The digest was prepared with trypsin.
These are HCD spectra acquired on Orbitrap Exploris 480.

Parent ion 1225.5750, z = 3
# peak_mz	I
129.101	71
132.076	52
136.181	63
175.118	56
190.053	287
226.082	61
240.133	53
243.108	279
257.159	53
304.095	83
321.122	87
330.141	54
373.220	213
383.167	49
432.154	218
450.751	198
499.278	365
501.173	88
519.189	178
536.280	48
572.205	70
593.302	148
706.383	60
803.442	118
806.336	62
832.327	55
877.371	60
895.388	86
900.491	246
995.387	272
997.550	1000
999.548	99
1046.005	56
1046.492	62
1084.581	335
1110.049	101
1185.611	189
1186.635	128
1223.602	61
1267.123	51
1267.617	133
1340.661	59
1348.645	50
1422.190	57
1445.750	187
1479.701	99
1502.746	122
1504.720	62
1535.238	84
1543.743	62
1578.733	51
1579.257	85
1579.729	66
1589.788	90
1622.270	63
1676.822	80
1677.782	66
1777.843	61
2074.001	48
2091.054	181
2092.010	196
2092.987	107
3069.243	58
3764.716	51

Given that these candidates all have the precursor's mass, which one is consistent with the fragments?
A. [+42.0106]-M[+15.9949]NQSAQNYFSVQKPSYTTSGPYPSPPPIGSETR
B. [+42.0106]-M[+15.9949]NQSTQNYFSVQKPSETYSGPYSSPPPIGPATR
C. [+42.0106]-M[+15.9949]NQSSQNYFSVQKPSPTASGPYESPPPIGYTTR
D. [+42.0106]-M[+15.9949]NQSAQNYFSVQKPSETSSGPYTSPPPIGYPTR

[+42.0106]-M[+15.9949]NQSAQNYFSVQKPSETSSGPYTSPPPIGYPTR, labeled D. For the b and y ions, the match counts are 14 for A, 6 for B, 7 for C and 30 for D.

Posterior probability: 99%
Matched peaks:
ion	m/z
y1	175.118
b1	190.053
int NQ	243.108
int QK	257.159
b2	304.095
int NQS	330.141
y3	373.220
b3	432.154
y8(2+)	450.751
y9(2+)	499.278
b4-H2O	501.173
b4	519.189
y4	536.280
b5-H2O	572.205
y5	593.302
y6	706.383
y7	803.442
b7	832.327
y8	900.491
b8	995.387
y9	997.550
y20(2+)	1046.005
y10	1084.581
y21(2+)	1110.049
y11	1185.611
y23(2+)	1223.602
y24(2+)	1267.123
y24(2+)+i	1267.617
y25(2+)	1340.661
y26(2+)	1422.190
y13	1445.750
y14	1502.746
y15	1589.788
y30(2+)	1622.270
y16	1676.822
y31-NH3(2+)	1677.782
y17	1777.843
y20-NH3	2074.001